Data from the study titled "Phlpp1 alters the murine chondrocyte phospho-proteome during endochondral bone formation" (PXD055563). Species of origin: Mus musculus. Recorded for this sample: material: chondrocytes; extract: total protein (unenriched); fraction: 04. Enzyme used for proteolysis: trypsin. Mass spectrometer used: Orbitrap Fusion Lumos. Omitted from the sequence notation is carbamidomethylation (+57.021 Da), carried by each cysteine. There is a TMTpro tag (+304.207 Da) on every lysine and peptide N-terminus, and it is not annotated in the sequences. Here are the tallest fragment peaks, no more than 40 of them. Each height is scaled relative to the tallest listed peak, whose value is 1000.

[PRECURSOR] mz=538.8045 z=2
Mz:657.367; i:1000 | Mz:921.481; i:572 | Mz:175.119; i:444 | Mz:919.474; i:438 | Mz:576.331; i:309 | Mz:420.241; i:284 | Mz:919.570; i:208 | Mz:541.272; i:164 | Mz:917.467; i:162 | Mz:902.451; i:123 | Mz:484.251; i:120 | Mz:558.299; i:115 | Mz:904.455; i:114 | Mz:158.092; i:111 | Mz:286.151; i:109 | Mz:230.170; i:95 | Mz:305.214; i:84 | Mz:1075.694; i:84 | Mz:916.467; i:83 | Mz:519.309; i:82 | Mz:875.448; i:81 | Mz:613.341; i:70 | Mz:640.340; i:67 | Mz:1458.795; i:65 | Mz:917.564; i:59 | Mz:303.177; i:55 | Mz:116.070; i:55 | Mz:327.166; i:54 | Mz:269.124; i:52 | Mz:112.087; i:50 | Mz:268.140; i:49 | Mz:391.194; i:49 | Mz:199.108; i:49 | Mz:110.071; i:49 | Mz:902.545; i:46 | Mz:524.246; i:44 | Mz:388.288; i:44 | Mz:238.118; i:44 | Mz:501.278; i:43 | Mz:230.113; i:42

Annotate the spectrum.
175.119 [y1 +R], 303.177 [y2 +Q], 501.278 [y4 +PT], 558.299 [y5 +G], 657.367 [y6 +V], 420.241 [b1 +D], 519.309 [b2 +V], 576.331 [b3 +G], 158.092 [y1-NH3], 286.151 [y2-NH3], 484.251 [y4-NH3], 541.272 [y5-NH3], 640.340 [y6-NH3], 199.108 [internal PT], 230.113 [internal TQ], 327.166 [internal PTQ], 112.087 [R-NH3 immonium], 305.214 [tag ion]

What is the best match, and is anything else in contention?
DVGPTQR [confident]